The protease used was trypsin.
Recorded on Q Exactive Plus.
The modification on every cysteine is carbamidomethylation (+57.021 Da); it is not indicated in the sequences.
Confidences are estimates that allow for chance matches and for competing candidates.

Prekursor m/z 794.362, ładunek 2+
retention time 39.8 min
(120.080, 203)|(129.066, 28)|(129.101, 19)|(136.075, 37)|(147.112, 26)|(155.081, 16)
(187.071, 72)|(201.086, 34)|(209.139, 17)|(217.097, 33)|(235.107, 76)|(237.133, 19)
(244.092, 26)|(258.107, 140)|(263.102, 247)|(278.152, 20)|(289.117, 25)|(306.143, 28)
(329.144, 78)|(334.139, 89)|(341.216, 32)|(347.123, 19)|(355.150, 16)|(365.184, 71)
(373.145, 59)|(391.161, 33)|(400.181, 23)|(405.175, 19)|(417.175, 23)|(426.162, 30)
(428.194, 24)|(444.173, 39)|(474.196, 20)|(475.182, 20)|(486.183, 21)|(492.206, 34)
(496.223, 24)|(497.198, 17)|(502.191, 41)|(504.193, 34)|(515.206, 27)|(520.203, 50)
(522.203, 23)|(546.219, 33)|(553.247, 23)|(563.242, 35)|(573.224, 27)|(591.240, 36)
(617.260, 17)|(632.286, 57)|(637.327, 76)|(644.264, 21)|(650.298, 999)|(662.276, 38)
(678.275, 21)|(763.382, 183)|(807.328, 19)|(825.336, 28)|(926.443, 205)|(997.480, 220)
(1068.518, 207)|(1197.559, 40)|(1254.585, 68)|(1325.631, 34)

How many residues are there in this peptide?
15 amino acid residues.

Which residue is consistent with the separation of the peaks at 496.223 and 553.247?
Peak-to-peak difference 57.024; matches glycine (G), residue mass 57.021.

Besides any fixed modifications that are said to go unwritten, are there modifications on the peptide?
None to report.

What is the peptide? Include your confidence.
1) FDAGEAAYIPGMSMK	0.99

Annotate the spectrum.
y6	650.298
b2	263.102
y9	997.480
y10	1068.518
y8	926.443
F immonium	120.080
y7	763.382
internal-AGE	258.107
b3	334.139
internal-AGEA	329.144
a2	235.107
internal-DA	187.071
y3	365.184
y12	1254.585
b4-H2O	373.145
y6-H2O	632.286
b5	520.203
b5-H2O	502.191
y11	1197.559
b7	662.276
Y immonium	136.075
b6	591.240
a6	563.242
a5	492.206
internal-EA	201.086
internal-PGMSM	504.193
b4	391.161
a3	306.143
b8	825.336
internal-AG	129.066
b6-H2O	573.224
internal-DAG	244.092
y1	147.112
y4	496.223
y5	553.247
b7-H2O	644.264
y2	278.152
y1-H2O	129.101
b8-H2O	807.328
internal-PG	155.081

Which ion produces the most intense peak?
The peak at m/z 650.298 is assigned to y6, which represents the last 6 residues (PGMSMK), charge 1+.

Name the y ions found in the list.
y1, y2, y3, y4, y5, y6, y7, y8, y9, y10, y11 and y12.